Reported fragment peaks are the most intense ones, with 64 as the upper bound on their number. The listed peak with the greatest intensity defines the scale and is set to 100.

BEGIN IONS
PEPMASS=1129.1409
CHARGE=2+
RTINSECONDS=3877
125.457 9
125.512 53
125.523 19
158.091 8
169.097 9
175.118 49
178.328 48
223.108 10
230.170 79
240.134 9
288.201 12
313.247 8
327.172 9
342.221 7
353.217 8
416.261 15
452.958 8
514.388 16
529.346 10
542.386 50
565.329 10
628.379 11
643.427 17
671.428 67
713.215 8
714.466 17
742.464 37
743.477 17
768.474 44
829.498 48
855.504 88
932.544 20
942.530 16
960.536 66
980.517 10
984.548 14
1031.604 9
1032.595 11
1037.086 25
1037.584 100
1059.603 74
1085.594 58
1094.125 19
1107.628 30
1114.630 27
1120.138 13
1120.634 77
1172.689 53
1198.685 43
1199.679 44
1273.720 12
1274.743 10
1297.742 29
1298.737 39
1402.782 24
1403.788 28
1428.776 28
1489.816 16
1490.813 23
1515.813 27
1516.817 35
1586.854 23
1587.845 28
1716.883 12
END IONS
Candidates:
- ALK[TMT6plex]EASMVITESPAALQLR (99%)
Mods: a TMT 6/10/11-plex tag on K3
Monoisotopic mass: 2256.2714 Da
Precursor mass error: -1.9 ppm
Intensity explained: 75%
Bond coverage: 16 of 18
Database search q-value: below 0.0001
Source protein: Stomatin (STOM, P27105)
Residues: 233-251
Observed mass: 2256.267 Da
Ion assignments:
| m/z | ion |
|---|---|
| 175.118 | y1 |
| 288.201 | y2 |
| 416.261 | y3 |
| 529.346 | y4 |
| 768.474 | y7 |
| 855.504 | y8 |
| 984.548 | y9 |
| 1085.594 | y10 |
| 1198.685 | y11 |
| 1297.742 | y12 |
| 1428.776 | y13 |
| 1515.813 | y14 |
| 1037.086 | y17^2 |
| 542.386 | b3 |
| 671.428 | b4 |
| 742.464 | b5 |
| 829.498 | b6 |
| 960.536 | b7 |
| 1059.603 | b8 |
| 1172.689 | b9 |
| 1273.720 | b10 |
| 1402.782 | b11 |
| 1489.816 | b12 |
| 1586.854 | b13 |
| 158.091 | y1-NH3 |
| 942.530 | b7-H2O |
| 514.388 | a3 |
| 714.466 | a5 |
| 932.544 | a7 |
| 1031.604 | a8 |
| 1120.138 | prec-H2O^2 |
| 1120.634 | prec-NH3^2 |
| 169.097 | int PA |
| 240.134 | int PAA |
| 353.217 | int PAAL |
| 230.170 | cleaved tag |
| 1199.679 | y11 M+1 |
| 1298.737 | y12 M+1 |
| 1403.788 | b11 M+1 |
| 1490.813 | b12 M+1 |
| 1516.817 | y14 M+1 |
| 1587.845 | b13 M+1 |

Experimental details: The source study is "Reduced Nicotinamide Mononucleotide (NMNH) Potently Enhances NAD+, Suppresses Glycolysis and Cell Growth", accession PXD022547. Source species: Homo sapiens. Conditions of this sample: material: cultured cells. Protease used: trypsin. Data were collected with HCD fragmentation on Orbitrap Fusion Lumos.